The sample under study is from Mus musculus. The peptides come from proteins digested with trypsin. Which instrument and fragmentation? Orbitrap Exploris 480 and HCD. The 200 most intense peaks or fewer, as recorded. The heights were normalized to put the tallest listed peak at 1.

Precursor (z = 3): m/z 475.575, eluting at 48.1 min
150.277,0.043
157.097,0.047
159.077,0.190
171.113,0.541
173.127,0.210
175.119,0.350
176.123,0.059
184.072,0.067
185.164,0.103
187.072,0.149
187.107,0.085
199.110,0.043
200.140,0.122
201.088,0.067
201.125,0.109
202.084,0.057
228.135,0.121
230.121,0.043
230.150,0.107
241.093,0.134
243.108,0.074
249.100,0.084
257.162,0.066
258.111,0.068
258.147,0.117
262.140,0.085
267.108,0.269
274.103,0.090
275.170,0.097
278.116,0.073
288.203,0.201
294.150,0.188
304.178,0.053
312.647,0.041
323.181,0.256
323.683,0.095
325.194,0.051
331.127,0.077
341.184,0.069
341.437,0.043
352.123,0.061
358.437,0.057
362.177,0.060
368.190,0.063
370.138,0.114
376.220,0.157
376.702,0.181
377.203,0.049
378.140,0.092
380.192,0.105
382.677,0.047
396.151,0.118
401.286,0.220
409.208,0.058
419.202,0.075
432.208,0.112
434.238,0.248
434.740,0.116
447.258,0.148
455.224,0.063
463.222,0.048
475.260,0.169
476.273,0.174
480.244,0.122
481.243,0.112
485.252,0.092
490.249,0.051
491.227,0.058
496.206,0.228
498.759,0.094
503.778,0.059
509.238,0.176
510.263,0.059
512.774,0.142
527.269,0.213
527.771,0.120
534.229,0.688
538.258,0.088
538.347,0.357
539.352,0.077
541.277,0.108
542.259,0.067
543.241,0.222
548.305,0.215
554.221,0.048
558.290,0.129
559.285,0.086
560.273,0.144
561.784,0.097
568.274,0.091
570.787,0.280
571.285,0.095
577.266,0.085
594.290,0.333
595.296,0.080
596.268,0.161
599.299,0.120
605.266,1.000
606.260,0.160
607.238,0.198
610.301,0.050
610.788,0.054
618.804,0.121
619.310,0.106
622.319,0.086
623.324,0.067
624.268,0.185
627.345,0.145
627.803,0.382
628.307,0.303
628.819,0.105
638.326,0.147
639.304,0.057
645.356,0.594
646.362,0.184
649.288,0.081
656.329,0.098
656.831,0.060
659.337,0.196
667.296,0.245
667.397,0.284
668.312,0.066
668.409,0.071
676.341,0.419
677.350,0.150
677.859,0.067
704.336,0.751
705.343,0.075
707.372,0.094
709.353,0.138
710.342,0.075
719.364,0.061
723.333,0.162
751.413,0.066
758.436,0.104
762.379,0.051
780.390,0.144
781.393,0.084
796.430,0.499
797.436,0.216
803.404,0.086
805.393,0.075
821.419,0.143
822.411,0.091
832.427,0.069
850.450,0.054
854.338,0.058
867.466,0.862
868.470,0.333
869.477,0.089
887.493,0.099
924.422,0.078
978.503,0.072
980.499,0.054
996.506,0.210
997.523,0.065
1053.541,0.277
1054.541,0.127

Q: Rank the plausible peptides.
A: AVGGSGEAEEHLIR
Assignment confidence: 0.99

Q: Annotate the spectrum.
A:
867.466 y7
171.113 b2
796.430 y6
627.803 y12++
538.347 y4
175.119 y1
868.470 y7 13C
628.307 y12++ 13C
667.397 y5
570.787 y10++
1053.541 y9
434.238 y7++
401.286 y3
797.436 y6 13C
527.269 y9++
996.506 y8
288.203 y2
509.238 EEHL internal
1054.541 y9 13C
200.140 a3
228.135 b3
618.804 y12-H2O++
599.299 y11++
527.771 y9++ 13C
396.151 EEH internal
434.740 y7++ 13C
619.310 y12-H2O++ 13C
380.192 EHL internal
561.784 y10-H2O++
571.285 y10++ 13C
498.759 y8++
378.140 EEH-H2O internal
274.103 SGE internal
869.477 y7 13C2
539.352 y4 13C
331.127 GSGE internal
978.503 y8-H2O
184.072 GGS-H2O internal
176.123 y1 13C
202.084 GGS internal
850.450 y7-NH3
325.194 y5-H2O++
490.249 y8-NH3++

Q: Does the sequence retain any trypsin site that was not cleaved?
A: The peptide contains none.

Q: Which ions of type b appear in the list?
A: b2 and b3.

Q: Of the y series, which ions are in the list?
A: y1, y2, y3, y4, y5, y6, y7, y8, y9, y10, y11 and y12.

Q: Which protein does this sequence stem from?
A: Lymphocyte-specific protein 1 (Lsp1, P19973), residues 148 to 161.